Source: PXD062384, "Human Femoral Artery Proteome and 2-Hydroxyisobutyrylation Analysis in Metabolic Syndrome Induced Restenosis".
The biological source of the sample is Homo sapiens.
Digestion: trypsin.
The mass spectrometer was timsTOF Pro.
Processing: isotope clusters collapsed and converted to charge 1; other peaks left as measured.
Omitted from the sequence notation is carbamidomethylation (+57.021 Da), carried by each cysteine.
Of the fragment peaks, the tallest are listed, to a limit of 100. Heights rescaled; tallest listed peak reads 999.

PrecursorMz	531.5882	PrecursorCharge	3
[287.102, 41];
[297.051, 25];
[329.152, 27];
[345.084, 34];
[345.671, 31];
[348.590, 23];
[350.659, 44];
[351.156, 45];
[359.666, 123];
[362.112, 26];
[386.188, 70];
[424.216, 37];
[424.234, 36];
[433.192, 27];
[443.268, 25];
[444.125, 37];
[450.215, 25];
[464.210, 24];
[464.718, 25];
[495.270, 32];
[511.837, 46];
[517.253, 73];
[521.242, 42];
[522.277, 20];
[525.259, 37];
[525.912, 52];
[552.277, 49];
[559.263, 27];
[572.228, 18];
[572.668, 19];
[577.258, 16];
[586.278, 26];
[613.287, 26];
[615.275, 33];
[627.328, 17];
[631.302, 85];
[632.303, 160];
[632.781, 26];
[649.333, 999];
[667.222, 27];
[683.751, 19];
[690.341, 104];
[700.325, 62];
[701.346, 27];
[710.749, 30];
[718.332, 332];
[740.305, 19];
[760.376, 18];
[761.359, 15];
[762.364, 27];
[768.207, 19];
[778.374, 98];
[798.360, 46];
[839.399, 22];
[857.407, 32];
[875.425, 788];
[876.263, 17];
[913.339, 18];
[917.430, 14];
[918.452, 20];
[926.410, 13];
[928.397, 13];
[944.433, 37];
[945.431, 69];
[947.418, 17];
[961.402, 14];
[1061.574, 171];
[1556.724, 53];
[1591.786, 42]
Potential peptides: {"TRVCNSPEPQYGGK": "secure, 99%"}
Error: +0.9 ppm | Share of listed intensity explained: 71% | Bond coverage: 7 of 13 | Taxon: Homo sapiens | Neutral mass: 1591.743 Da
Identified fragments: 350.659 [b6-H2O^2] | 351.156 [b6-NH3^2] | 359.666 [b6^2] | 362.112 [int CNS] | 424.216 [y4] | 464.210 [b8-NH3^2] | 517.253 [b4] | 521.242 [b9^2] | 525.912 [prec-NH3^3] | 552.277 [y5] | 613.287 [b5-H2O] | 615.275 [int PEPQY] | 631.302 [b5] | 632.303 [y6-NH3] | 649.333 [y6] | 700.325 [b6-H2O] | 718.332 [b6] | 760.376 [y7-H2O] | 761.359 [y7-NH3] | 778.374 [y7] | 798.360 [b7-NH3] | 857.407 [y8-H2O] | 875.425 [y8] | 926.410 [b8-H2O] | 944.433 [b8] | 945.431 [y9-NH3]